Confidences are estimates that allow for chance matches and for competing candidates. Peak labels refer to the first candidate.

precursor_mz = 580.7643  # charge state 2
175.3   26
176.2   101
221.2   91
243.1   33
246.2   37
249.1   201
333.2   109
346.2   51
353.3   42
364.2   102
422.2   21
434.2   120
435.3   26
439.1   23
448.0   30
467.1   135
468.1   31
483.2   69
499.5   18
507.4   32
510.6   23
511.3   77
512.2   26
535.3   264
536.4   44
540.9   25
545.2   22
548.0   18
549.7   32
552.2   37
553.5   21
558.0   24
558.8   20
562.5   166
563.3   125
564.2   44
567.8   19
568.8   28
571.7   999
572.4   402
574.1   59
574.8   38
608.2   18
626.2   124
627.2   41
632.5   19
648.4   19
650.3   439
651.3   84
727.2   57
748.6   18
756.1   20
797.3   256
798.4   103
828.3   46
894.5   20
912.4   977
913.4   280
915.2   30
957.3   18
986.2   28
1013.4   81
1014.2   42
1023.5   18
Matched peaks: 221.2 = a2 | 246.2 = y2 | 249.1 = b2 | 333.2 = y3 | 346.2 = b3-18 | 364.2 = b3 | 434.2 = y4 | 435.3 = y4 13C | 483.2 = a4 | 507.4 = y9^2+ | 511.3 = b4 | 512.2 = b4 13C | 535.3 = y5 | 536.4 = y5 13C | 571.7 = p-18^2+ | 608.2 = b5-18 | 626.2 = b5 | 627.2 = b5 13C | 650.3 = y6 | 651.3 = y6 13C | 727.2 = b6 | 797.3 = y7 | 798.4 = y7 13C | 828.3 = b7 | 912.4 = y8 | 913.4 = y8 13C | 915.2 = b8 | 986.2 = b9 | 1013.4 = y9 | 1014.2 = y9 13C
Top hit: FTDFDTTSAR
Certainty: 99%
Also possible: nothing close
Modifications: none; Elemental formula: C50H73N13O19; Precursor error: -0.4 ppm; Matched intensity: 74%; Bonds covered: 9 of 9; Source protein: Methionine synthase (SAMN02745229_03604, A0A1M6DX32); Measured neutral mass: 1159.514 Da

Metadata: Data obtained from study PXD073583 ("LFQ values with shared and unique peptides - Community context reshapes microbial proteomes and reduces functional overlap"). The enzyme used for digestion was trypsin. The fragments were produced by CID. Fragments were measured at unit resolution, so match them within 0.5 m/z.